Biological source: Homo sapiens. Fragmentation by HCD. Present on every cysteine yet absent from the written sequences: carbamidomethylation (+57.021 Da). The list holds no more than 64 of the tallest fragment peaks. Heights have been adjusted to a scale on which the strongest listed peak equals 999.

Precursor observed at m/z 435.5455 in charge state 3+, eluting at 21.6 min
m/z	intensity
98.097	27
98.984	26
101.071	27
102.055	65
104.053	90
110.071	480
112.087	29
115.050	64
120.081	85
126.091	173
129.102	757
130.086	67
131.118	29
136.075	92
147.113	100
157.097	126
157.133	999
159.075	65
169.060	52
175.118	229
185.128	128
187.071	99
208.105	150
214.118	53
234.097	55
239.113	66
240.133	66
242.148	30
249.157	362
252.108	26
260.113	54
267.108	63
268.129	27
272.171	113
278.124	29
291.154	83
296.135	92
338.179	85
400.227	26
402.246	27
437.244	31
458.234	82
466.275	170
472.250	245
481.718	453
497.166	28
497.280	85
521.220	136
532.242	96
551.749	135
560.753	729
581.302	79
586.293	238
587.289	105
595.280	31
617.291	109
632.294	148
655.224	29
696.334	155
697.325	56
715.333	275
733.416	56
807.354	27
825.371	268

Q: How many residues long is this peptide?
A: Residue count: 11.

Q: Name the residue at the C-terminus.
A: Arginine, written R.

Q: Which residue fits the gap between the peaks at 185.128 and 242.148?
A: Spacing 57.020 -> glycine (G), residue mass 57.021.

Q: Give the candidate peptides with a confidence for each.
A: AIGTHEDDKYR
Confidence in the match: secure

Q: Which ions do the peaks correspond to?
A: {"E immonium": 102.055, "H immonium": 110.071, "R-NH3 immonium": 112.087, "Y immonium": 136.075, "a2": 157.133, "internal GT": 159.075, "y1": 175.118, "b2": 185.128, "internal TH": 239.113, "b3": 242.148, "internal HE": 267.108, "internal GTH-H2O": 278.124, "y4++": 291.154, "internal GTH": 296.135, "y2": 338.179, "y3": 466.275, "y7++": 481.718, "y8++": 532.242, "y9-H2O++": 551.749, "y9++": 560.753, "y4": 581.302, "y10++": 617.291, "y5": 696.334, "y6-H2O": 807.354, "y6": 825.371}

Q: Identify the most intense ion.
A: m/z 157.133 = a2; the first 2 residues (AI), charge 1+, minus CO.

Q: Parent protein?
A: Inosine-5'-monophosphate dehydrogenase 2 (IMPDH2, P12268), residues 249 to 259.

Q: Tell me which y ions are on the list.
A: y1, y2, y3, y4, y5, y6, y7, y8, y9 and y10.